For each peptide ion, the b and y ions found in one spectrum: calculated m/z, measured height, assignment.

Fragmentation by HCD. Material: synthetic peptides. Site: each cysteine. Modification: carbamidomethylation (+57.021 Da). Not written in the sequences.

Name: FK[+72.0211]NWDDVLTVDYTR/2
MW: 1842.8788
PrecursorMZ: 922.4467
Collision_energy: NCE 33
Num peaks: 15
175.119 100 y(1)
276.167 5 y(2)
348.192 59 b(2)
434.232 5 y(7)²⁺
439.230 55 y(3)
462.235 29 b(3)
554.257 22 y(4)
653.325 10 y(5)
754.373 33 y(6)
867.457 47 y(7)
966.525 42 y(8)
1081.552 43 y(9)
1196.579 50 y(10)
1382.659 45 y(11)
1496.702 69 y(12)

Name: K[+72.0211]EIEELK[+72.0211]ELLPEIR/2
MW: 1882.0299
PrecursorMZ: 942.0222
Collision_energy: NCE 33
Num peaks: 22
175.119 16 y(1)
288.203 33 y(2)
330.166 59 b(2)
417.246 2 y(3)
443.250 38 b(3)
514.298 100 y(4)
572.293 15 b(4)
627.382 33 y(5)
685.377 5 b(10)²⁺
701.335 13 b(5)
740.466 26 y(6)
814.419 9 b(6)
869.509 43 y(7)
1014.535 4 b(7)
1069.625 48 y(8)
1143.578 6 b(8)
1182.709 32 y(9)
1256.662 2 b(9)
1311.752 30 y(10)
1440.794 35 y(11)
1553.879 24 y(12)
1682.921 5 y(13)

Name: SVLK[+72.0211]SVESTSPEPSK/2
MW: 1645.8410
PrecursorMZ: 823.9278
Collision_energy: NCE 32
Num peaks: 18
147.113 37 y(1)
187.108 88 b(2)
234.145 9 y(2)
300.192 23 b(3)
331.198 100 y(3)
408.229 4 b(7)²⁺
460.240 9 y(4)
500.308 20 b(4)
557.293 43 y(5)
587.340 18 b(5)
644.325 27 y(6)
674.336 2 y(12)²⁺
832.405 7 y(8)
961.447 31 y(9)
1060.516 5 y(10)
1090.563 5 b(10)
1147.548 22 y(11)
1347.664 9 y(12)

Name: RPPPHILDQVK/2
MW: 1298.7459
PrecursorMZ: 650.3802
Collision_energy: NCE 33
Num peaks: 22
147.113 26 y(1)
246.181 20 y(2)
254.161 16 b(2)
293.166 24 b(5)²⁺
349.708 14 b(6)²⁺
374.240 14 y(3)
406.250 11 b(7)²⁺
463.764 57 b(8)²⁺
489.267 14 y(4)
527.793 100 b(9)²⁺
577.327 15 b(10)²⁺
585.326 21 b(5)
602.351 7 y(5)
698.410 18 b(6)
715.435 4 y(6)
811.494 11 b(7)
926.521 58 b(8)
949.547 6 y(8)
1046.599 9 y(9)
1054.579 25 b(9)
1143.652 22 y(10)
1153.648 17 b(10)

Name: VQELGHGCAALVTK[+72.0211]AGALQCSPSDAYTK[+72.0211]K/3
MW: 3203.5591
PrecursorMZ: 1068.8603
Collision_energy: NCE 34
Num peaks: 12
147.113 18 y(1)
228.134 20 b(2)
347.229 43 y(2)
357.177 16 b(3)
448.277 76 y(3)
611.340 39 y(4)
664.341 18 b(6)
682.377 51 y(5)
721.363 19 b(7)
797.404 18 y(6)
981.489 100 y(8)
1068.521 74 y(9)

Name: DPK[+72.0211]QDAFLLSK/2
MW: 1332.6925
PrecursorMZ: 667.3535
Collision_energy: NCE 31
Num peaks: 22
147.113 33 y(1)
213.087 25 b(2)
234.145 100 y(2)
347.229 62 y(3)
364.167 1 b(6)²⁺
413.203 87 b(3)
437.701 1 b(7)²⁺
460.313 24 y(4)
541.262 24 b(4)
561.314 14 y(9)²⁺
607.381 17 y(5)
609.840 59 y(10)²⁺
656.289 8 b(5)
678.419 25 y(6)
727.326 21 b(6)
793.445 64 y(7)
874.394 15 b(7)
921.504 72 y(8)
987.478 13 b(8)
1100.562 2 b(9)
1121.620 38 y(9)
1218.673 1 y(10)

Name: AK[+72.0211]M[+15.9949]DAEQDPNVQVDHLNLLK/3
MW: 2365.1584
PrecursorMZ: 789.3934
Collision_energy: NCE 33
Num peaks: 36
147.113 35 y(1)
244.166 14 y(4)²⁺
260.197 24 y(2)
272.160 100 b(2)
369.237 3 y(6)²⁺
373.281 7 y(3)
419.196 18 b(3)
476.285 5 y(8)²⁺
487.324 19 y(4)
534.223 16 b(4)
540.314 4 y(9)²⁺
589.848 4 y(10)²⁺
600.408 11 y(5)
605.260 15 b(5)
646.870 3 y(11)²⁺
695.396 79 y(12)²⁺
734.303 11 b(6)
737.467 30 y(6)
752.910 11 y(13)²⁺
816.939 5 y(14)²⁺
852.494 40 y(7)
862.361 4 b(7)
881.460 10 y(15)²⁺
916.979 6 y(16)²⁺
951.562 40 y(8)
974.492 16 y(17)²⁺
977.388 11 b(8)
1048.010 14 y(18)²⁺
1079.621 53 y(9)
1178.689 22 y(10)
1188.484 4 b(10)
1292.732 8 y(11)
1389.785 81 y(12)
1504.812 18 y(13)
1632.870 6 y(14)
1761.913 4 y(15)

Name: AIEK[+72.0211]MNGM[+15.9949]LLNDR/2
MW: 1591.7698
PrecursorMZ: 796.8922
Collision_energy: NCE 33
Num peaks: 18
175.119 51 y(1)
185.128 55 b(2)
290.146 21 y(2)
314.171 16 b(3)
404.189 53 y(3)
514.287 32 b(4)
517.273 43 y(4)
630.357 37 y(5)
640.310 6 y(10)²⁺
645.328 3 b(5)
759.371 4 b(6)
777.392 11 y(6)
816.392 5 b(7)
834.414 50 y(7)
948.457 96 y(8)
1079.497 100 y(9)
1279.613 34 y(10)
1408.656 26 y(11)

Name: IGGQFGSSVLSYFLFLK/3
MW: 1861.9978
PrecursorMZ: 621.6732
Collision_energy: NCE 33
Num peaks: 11
147.113 100 y(1)
171.113 4 b(2)
204.136 5 y(3)²⁺
228.134 5 b(3)
260.197 96 y(2)
652.368 2 y(11)²⁺
734.347 3 b(8)
833.415 4 b(9)
946.499 7 b(10)
1343.663 10 b(13)
1456.747 5 b(14)